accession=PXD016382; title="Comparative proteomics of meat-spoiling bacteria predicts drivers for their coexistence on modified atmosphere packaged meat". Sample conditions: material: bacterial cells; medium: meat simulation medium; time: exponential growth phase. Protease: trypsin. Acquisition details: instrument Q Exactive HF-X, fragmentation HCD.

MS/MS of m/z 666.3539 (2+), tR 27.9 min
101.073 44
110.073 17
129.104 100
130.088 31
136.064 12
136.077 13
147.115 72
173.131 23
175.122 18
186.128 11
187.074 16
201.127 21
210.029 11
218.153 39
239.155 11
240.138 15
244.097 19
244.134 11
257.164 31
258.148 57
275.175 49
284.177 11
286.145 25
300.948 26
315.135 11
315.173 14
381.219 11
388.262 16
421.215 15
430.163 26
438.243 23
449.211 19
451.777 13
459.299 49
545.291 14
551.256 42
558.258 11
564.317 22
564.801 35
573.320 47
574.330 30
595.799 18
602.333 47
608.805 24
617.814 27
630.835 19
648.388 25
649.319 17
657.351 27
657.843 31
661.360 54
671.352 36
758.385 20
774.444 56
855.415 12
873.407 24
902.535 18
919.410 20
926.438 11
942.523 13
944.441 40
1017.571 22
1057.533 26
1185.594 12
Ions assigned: [(147.12, "y1 +K"), (275.18, "y2 +Q"), (388.26, "y3 +I"), (459.30, "y4 +A"), (574.33, "y5 +N(+0.98)"), (661.36, "y6 +S"), (774.44, "y7 +L"), (902.54, "y8 +K"), (451.78, "y8(2+)"), (1017.57, "y9 +D"), (573.32, "y10(2+) +Q"), (630.84, "y11(2+) +D"), (187.07, "b2 +AD"), (315.14, "b3 +Q"), (430.16, "b4 +D"), (558.26, "b5 +K"), (671.35, "b6 +L"), (758.39, "b7 +S"), (873.41, "b8 +N(+0.98)"), (944.44, "b9 +A"), (1057.53, "b10 +I"), (1185.59, "b11 +Q"), (129.10, "y1-H2O"), (130.09, "y1-NH3"), (257.16, "y2-H2O"), (258.15, "y2-NH3"), (564.32, "y10-H2O(2+)"), (564.80, "y10-NH3(2+)"), (926.44, "b9-H2O"), (657.35, "precursor-H2O(2+)"), (657.84, "precursor-NH3(2+)"), (173.13, "int LS-CO"), (201.13, "int LS"), (244.10, "int DQ"), (244.13, "int DK"), (101.07, "immonium Q")]
Peptide: ADQDKLSN(+0.98)AIQK - 0.99
PTMs: deamidation on N8
Theoretical neutral mass: 1330.6729 Da
Matched intensity: 67%
Backbone bonds with an ion: 11 of 11
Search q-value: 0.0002
Residues the ladder does not order: none